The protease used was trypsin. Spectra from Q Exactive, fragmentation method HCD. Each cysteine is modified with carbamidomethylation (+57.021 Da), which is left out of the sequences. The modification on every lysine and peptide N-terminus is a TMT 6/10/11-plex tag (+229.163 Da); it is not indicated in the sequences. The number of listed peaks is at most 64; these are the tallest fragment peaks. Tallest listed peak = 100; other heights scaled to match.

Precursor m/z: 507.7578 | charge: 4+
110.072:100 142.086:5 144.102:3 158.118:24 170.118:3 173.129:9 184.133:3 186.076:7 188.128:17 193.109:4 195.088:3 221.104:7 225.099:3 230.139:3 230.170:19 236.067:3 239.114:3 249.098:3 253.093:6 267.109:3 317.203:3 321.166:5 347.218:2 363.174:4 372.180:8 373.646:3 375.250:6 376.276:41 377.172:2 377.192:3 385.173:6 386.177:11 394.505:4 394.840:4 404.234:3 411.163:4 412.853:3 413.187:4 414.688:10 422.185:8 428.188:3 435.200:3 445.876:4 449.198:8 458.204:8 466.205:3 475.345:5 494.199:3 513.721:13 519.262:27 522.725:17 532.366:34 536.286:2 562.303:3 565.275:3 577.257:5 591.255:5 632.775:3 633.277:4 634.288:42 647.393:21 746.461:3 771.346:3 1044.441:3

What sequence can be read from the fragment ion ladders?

Converting the precursor at m/z 507.7578 (4+) to neutral mass gives 2027.002 Da.

The y ions, taken from the C-terminus, build up from water plus a proton (19.018):
y1 376.276: +357.258 = K(+229.16)
y2 475.345: +99.069 = V
y3 532.366: +57.021 = G
y4 647.393: +115.027 = D
y5 746.461: +99.068 = V
MH+ minus the last y ion: 1281.55 = a gap that this step does not resolve

With a proton (1.007) as the starting point, the b ladder from the N-terminus reads:
b1 317.203: +316.196 = S with the terminal +229.16
b2 404.234: +87.031 = S
b3 519.262: +115.028 = D
b4 634.288: +115.026 = D
b5 771.346: +137.058 = H
b ion 1044.441: +273.095 = possibly C(+57.02) + L/I, or S + W (order not shown)

b 1044.441 plus y 746.461 differs from the neutral mass plus two protons by 238.11 = possibly H + T (order not shown)

Sequence with mass gaps: SSDDH{273.095}{238.11}VDGVK.

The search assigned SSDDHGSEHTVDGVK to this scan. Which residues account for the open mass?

273.095 = GSE (calculated 273.096)
238.11 = HT (calculated 238.107)
The whole peptide comes to 2026.996 Da, against 2027.002 measured.

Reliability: 99%
Labelled peaks:
110.072 → imm H
195.088 → HG internal
221.104 → HT-H2O internal
225.099 → DH-CO internal
230.170 → tag ion
239.114 → HT internal
249.098 → EH-H2O internal
253.093 → DH internal
267.109 → EH internal
317.203 → b1
376.276 → y1
377.172 → b5-H2O 2+
386.177 → b5 2+
394.505 → b9 3+
394.840 → b9 3+ isotope
404.234 → b2
411.163 → HGSE internal
414.688 → b6 2+
428.188 → b10 3+
449.198 → b7-H2O 2+
458.204 → b7 2+
475.345 → y2
513.721 → b8-H2O 2+
519.262 → b3
522.725 → b8 2+
532.366 → y3
591.255 → b9 2+
632.775 → b10-H2O 2+
633.277 → b10-H2O 2+ isotope
634.288 → b4
647.393 → y4
746.461 → y5
771.346 → b5
1044.441 → b8